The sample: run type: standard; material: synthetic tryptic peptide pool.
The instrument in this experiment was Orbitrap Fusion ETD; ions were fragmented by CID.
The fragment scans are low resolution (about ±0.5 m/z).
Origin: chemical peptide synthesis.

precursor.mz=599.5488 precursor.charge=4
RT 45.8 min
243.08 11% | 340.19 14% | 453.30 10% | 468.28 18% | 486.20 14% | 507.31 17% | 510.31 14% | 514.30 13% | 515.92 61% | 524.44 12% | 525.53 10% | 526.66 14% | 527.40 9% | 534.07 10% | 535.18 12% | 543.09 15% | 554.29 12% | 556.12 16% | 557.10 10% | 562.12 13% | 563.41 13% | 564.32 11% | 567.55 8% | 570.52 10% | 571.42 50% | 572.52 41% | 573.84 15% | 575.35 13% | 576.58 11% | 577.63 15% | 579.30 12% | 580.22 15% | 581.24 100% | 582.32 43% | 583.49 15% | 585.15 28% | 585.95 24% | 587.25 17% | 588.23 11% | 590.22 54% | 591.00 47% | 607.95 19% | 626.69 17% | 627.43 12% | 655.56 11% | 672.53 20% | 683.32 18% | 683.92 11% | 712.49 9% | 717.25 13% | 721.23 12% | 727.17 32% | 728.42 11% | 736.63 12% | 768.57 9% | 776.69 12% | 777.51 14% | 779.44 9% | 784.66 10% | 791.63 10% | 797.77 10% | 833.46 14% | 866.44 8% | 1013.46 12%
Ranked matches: {"ELEHSVDLEEALGRLEAAEER": "90%"}
Elemental formula: C100H163N29O39
Bond coverage: 5 of 20
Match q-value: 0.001
Peptide ends: one end was not made by the enzyme
Order not fixed by the main ion series: E1-L2, E3-E9, E10-A11, G13-E16, A17-R21
What each peak is:
575.35 → y5+
515.92 → y9++
672.53 → y12++
243.08 → b2+
626.69 → b11++
683.32 → b12++
1013.46 → y9-NH3+
607.95 → y11++ or b16+++